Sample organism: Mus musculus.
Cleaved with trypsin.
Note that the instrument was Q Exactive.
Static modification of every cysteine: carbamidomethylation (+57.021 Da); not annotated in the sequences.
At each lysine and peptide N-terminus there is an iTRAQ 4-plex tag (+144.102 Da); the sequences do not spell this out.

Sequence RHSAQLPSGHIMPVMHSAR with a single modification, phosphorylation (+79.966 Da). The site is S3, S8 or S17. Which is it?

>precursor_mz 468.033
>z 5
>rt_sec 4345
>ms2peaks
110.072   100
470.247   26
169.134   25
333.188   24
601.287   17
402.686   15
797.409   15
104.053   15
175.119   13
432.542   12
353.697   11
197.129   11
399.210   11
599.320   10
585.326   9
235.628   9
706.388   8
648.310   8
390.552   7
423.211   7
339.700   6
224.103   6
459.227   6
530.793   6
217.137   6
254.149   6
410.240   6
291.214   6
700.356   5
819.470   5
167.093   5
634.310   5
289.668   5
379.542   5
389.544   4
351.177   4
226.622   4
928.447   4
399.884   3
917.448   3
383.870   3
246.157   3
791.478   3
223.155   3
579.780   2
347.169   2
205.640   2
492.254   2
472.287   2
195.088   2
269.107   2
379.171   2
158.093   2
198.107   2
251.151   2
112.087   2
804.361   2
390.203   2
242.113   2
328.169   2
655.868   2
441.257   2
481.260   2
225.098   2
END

Localization to S3 is in line with b5++ at 402.686, b6++ at 459.227 and b6 at 917.448; localization to S8 is not. Evidence: y3 at 333.188, y4 at 470.247 and y5 at 601.287. Fits S3. Does not fit S17. The modification sits at S3, so the peptide is RHS(+79.97)AQLPSGHIMPVMHSAR.

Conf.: high
Assigned peaks:
y1: 175.119
y2: 246.157
y3: 333.188
y4: 470.247
y4++: 235.628
y5: 601.287
y6: 700.356
y7: 797.409
y7++: 399.210
y8: 928.447
b5: 804.361
b5++: 402.686
b6: 917.448
b6++: 459.227
b9++: 579.780
b10++: 648.310
b10+++: 432.542
y1-NH3: 158.093
y4-H2O++: 226.622
y7-H2O++: 390.203
b3-H3PO4++: 254.149
b4-H3PO4++: 289.668
b5-H3PO4: 706.388
b5-H3PO4++: 353.697
b6-H3PO4: 819.470
b6-H3PO4++: 410.240
b9-H3PO4++: 530.793
b10-H3PO4++: 599.320
b11-H3PO4++: 655.868
internal GH-CO: 167.093
internal PV-CO: 169.134
internal GH: 195.088
internal PV: 197.129
internal HI-CO: 223.155
internal PSG-H2O: 224.103
internal HS: 225.098
internal PSG: 242.113
internal HI: 251.151
internal MH: 269.107
internal MPV: 328.169
internal PSGH: 379.171
internal PSGHI: 492.254
immonium M: 104.053
immonium H: 110.072
immonium R-NH3: 112.087